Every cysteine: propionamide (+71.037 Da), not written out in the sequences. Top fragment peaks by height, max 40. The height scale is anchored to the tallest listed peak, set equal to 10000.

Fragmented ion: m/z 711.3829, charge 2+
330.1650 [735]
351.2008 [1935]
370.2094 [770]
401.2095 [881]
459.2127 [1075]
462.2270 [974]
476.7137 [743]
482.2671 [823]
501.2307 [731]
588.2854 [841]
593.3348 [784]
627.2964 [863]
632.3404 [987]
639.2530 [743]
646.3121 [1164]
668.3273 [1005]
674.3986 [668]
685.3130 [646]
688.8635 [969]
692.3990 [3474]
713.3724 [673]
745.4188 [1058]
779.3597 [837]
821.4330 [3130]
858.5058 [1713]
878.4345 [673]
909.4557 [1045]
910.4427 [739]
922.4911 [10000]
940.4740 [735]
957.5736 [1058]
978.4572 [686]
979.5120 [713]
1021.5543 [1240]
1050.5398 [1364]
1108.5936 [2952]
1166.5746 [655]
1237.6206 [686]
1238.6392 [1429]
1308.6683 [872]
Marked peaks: 351.2008 is y3; 593.3348 is y5; 692.3990 is y6; 821.4330 is y7; 922.4911 is y8; 1021.5543 is y9; 1108.5936 is y10; 1237.6206 is y11; 1308.6683 is y12; 401.2095 is b4; 674.3986 is y6-H2O; 646.3121 is y12-NH3^2; 482.2671 is b5-H2O; 940.4740 is b9-H2O; 330.1650 is int. VTE; 459.2127 is int. TEVE
Sequence: LAESVTEVEIFGK (near certain)
Monoisotopic mass: 1420.7450 Da | Error: +4.4 ppm | Share of listed intensity explained: 59% | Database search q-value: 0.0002 | Species: Homo sapiens | Peptide ends: one end was not made by the enzyme | Order not shown by the fragments: E9-I10, F11-K13

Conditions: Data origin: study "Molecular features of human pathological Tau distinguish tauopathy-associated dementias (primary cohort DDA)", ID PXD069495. Species sampled: Homo sapiens. Sample conditions: material: cerebral cortex; clinical group: Alzheimer disease; extract: sarkosyl-insoluble fraction. The digestion used trypsin. Note that the instrument was timsTOF Pro.